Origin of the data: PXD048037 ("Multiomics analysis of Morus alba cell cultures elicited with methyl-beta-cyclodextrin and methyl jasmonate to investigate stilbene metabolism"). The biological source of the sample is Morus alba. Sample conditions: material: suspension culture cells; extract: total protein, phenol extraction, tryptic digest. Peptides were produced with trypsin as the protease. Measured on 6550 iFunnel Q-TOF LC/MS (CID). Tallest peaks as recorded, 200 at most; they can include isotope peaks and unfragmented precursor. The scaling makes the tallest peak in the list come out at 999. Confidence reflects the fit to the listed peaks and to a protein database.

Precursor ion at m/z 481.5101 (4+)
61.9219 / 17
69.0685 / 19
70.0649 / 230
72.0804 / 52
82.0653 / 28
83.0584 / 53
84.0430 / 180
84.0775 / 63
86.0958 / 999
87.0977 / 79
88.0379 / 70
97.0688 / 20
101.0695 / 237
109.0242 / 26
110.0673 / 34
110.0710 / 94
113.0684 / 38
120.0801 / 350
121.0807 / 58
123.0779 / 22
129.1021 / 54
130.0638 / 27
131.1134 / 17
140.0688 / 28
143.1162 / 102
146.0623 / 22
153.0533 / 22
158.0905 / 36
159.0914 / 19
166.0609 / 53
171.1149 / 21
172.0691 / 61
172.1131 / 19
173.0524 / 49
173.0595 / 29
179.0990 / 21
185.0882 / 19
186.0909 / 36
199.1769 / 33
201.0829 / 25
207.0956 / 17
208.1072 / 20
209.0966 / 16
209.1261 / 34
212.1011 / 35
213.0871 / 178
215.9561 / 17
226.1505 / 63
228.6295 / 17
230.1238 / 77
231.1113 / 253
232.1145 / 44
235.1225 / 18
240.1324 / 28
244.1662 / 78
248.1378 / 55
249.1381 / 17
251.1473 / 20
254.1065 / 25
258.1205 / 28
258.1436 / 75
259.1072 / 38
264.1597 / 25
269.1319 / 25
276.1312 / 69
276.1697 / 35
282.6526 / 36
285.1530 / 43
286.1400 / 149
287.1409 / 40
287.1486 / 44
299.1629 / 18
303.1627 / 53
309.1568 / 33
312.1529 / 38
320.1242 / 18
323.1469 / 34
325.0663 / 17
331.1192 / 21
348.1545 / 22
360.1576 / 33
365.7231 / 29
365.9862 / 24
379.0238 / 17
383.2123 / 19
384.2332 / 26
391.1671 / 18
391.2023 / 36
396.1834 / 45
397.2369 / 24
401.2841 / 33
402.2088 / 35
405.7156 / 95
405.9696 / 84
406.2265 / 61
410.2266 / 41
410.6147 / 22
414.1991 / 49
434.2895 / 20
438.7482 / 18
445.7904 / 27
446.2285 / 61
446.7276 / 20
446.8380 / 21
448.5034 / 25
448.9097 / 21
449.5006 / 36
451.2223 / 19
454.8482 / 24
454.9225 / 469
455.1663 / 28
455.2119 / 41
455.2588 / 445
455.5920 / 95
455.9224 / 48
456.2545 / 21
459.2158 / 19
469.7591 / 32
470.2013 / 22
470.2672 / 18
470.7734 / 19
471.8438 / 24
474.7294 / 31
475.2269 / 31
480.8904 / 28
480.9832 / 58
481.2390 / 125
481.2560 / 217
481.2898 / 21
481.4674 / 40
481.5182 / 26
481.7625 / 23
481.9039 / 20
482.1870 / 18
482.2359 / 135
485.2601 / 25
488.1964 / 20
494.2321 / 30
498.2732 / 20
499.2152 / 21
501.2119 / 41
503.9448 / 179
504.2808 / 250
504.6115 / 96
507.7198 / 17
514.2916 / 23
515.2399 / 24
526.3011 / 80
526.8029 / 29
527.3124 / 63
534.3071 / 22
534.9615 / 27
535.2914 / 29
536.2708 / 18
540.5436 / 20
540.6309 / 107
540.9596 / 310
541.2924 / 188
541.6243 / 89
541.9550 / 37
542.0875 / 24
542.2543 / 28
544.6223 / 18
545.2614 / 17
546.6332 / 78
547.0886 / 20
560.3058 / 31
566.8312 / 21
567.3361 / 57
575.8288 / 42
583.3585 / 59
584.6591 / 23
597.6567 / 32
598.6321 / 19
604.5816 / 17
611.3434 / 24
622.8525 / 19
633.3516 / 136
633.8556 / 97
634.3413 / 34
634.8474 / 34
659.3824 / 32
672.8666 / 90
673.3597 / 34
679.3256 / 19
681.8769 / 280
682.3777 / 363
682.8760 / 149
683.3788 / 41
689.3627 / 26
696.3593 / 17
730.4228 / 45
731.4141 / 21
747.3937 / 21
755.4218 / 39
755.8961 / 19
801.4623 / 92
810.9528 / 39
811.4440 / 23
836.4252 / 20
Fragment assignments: 244.1662 y2, 583.3585 y5, 730.4228 y6, 365.7231 y6^2, 801.4623 y7, 469.7591 y8^2, 526.3011 y9^2, 575.8288 y10^2, 384.2332 y10^3, 633.3516 y11^2, 681.8769 y12^2, 454.9225 y12^3, 755.4218 y13^2, 503.9448 y13^3, 546.6332 y14^3, 410.2266 y14^4, 173.0524 b2, 286.1400 b3, 414.1991 b4, 129.1021 y1-H2O, 567.3361 y10-NH3^2, 672.8666 y12-H2O^2, 673.3597 y12-NH3^2, 396.1834 b4-H2O, 88.0379 a1, 258.1436 a3, 143.1162 int. GI-CO, 171.1149 int. GI, 212.1011 int. PN, 213.0871 int. PD, 276.1697 int. FK, 309.1568 int. PNP, 312.1529 int. PDV, 360.1576 int. FPD, 70.0649 Imm-P, 72.0804 Imm-V, 84.0430 Imm-Q-NH3, 86.0958 Imm-L/I, 101.0695 Imm-Q, 110.0710 Imm-H, 120.0801 Imm-F, 87.0977 Imm-L/I isotope, 287.1409 b3 isotope, 455.2588 y12^3 isotope, 455.5920 y12^3 2nd isotope, 455.9224 y12^3 3rd isotope, 504.2808 y13^3 isotope, 504.6115 y13^3 2nd isotope, 526.8029 y9^2 isotope, 633.8556 y11^2 isotope, 682.3777 y12^2 isotope, 682.8760 y12^2 2nd isotope, 683.3788 y12^2 3rd isotope
Proposed peptide: DGIQFPDVIHAFKPNPK, 99%
Calculated monoisotopic mass: 1922.0050 Da; Precursor mass error: +3.3 ppm; Source protein: Catalase (A0A6G8IRL7); Protein positions: 147-163